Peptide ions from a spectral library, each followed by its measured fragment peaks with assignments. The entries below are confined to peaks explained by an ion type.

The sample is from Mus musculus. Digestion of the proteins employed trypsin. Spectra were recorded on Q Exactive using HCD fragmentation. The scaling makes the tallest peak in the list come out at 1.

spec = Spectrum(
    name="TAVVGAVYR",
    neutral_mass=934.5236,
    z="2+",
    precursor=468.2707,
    MZ=np.array([72.082,173.092,565.311,664.378,145.097,175.119,272.160,74.061,763.453,136.076,321.156,228.134,419.244]),
    h=np.array([1.00,0.71,0.50,0.37,0.33,0.31,0.21,0.16,0.14,0.12,0.05,0.04,0.04]),
    label=["imm(V)","b(2)","y(5)","y(6)","a(2)","y(1)","b(3)","a(1)","y(7)","imm(Y)","y(2)-NH3","internal VGA","y(3)-H2O"]
)
Probability correct: 99%

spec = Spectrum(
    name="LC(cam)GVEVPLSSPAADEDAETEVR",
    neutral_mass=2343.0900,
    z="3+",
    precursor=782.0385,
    MZ=np.array([658.317,1302.582,651.795,1063.456,1134.486,704.353,948.433,819.387,274.187,504.279,559.257,201.124,633.320,175.119,843.888,173.091,240.134,355.161,169.097,201.086]),
    h=np.array([1.00,0.97,0.96,0.83,0.77,0.64,0.34,0.32,0.26,0.24,0.23,0.21,0.21,0.21,0.20,0.17,0.17,0.16,0.16,0.13]),
    label=["b(6)","y(12)","y(12)^2","y(9)","y(10)","y(6)","y(8)","y(7)","y(2)","y(4)","b(5)","internal LS","y(5)","y(1)","y(16)^2","internal AE-CO","internal PAA","internal PAAD","internal PA","internal AE"]
)
Probability correct: 99%

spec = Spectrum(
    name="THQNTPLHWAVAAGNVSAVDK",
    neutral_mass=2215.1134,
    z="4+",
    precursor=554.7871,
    MZ=np.array([519.281,593.793,643.327,262.140,239.114,678.844,465.233,432.248,558.276,361.209,792.406,772.386,799.886,618.357,584.790,172.072]),
    h=np.array([1.00,0.91,0.60,0.48,0.42,0.40,0.36,0.33,0.30,0.15,0.14,0.13,0.12,0.12,0.11,0.07]),
    label=["y(5)","b(10)^2","b(11)^2","y(2)","b(2)","b(12)^2","b(8)^2","y(4)","b(9)^2","y(3)","b(7)","y(8)-NH3","b(15)^2","y(6)","b(10)-H2O^2","internal GN"]
)
Probability correct: 99%